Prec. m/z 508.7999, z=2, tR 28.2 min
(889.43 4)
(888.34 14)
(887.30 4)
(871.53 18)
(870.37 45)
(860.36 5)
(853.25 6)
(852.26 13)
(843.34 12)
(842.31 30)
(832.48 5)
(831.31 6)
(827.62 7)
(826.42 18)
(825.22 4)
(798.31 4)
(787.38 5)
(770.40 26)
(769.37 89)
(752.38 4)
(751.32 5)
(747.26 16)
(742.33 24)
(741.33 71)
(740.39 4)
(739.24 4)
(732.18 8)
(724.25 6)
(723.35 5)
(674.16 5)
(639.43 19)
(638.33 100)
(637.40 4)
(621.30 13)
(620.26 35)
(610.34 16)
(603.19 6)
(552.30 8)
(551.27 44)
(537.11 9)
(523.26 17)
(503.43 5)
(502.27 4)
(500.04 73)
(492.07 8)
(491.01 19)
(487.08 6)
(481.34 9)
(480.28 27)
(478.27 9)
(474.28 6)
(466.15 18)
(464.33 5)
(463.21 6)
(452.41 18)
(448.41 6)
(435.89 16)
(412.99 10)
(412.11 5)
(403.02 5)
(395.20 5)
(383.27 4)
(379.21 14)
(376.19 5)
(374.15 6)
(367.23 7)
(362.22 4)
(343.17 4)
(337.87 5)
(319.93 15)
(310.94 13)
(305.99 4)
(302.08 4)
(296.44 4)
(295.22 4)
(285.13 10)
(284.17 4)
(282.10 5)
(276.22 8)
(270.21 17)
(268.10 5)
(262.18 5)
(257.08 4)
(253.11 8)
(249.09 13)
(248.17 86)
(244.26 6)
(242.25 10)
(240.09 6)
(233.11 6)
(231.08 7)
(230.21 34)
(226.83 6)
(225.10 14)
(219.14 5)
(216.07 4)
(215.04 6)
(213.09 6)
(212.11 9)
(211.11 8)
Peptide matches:
#1 RLPIASMTK [0.99]
Molecular formula: C44H81N13O12S
Calculated mass: 1015.5848 Da
Intensity explained: 52%
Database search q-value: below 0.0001
Source protein: D-alanyl-D-alanine carboxypeptidase DacA (dacA, P08750)
Location: 62-70
Taxon: Bacillus subtilis
Residues the ladder does not order: none
Ions assigned:
* 248.17 = y2
* 253.11 = b2-NH3
* 270.21 = b2
* 367.23 = b3
* 379.21 = y3
* 463.21 = b4-NH3
* 466.15 = y4
* 480.28 = b4
* 481.34 = b4 13C
* 500.04 = prec-H2O(2+)
* 523.26 = a5
* 537.11 = y5
* 551.27 = b5
* 552.30 = b5 13C
* 610.34 = a6
* 620.26 = b6-H2O
* 638.33 = b6
* 639.43 = b6 13C
* 747.26 = y7
* 751.32 = b7-H2O
* 769.37 = b7
* 770.40 = b7 13C
* 860.36 = y8
* 870.37 = b8
* 871.53 = b8 13C

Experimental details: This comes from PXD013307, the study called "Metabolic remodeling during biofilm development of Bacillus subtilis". The origin of the sample is Bacillus subtilis subsp. subtilis NCIB 3610 = ATCC 6051 = DSM 10. The sample: strain: NCIB 3610; material: pellicle biofilm cells; time: 32 h. Digestion was done with trypsin. Fragmentation was carried out by HCD. Fragments were measured at unit resolution, so match them within 0.5 m/z.